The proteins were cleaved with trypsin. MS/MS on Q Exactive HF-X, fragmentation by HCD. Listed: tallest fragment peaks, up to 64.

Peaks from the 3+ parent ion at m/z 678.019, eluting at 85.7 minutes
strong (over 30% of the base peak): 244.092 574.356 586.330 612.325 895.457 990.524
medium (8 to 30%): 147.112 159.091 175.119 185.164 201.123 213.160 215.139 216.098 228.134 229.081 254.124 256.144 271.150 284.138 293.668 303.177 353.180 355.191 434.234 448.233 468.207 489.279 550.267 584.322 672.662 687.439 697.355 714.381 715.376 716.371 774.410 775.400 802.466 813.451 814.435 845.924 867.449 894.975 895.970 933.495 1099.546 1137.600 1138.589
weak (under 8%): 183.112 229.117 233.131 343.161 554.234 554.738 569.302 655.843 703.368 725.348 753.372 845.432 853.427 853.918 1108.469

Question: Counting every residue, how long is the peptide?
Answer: Number of residues: 18.

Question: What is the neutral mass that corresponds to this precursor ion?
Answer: 2031.035 Da, the result of (m/z minus 1.00728) times 3.

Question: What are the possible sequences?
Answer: NRPPFPWFGMDIGGTLVK
ID confidence: 0.99

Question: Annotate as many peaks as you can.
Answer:
ion	m/z
y1	147.112
Imm-W	159.091
internal-GGT	216.098
internal-IGG	228.134
b4++	233.131
b2-NH3	254.124
b2	271.150
internal-DIGG	343.161
b6++	355.191
b7++	448.233
y11++	569.302
y6	574.356
b5	612.325
y7	687.439
y14-H2O++	775.400
y8	802.466
b7	895.457
y9	933.495
y10	990.524
b9	1099.546
y11	1137.600

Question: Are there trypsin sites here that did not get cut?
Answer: Missed cleavages: none.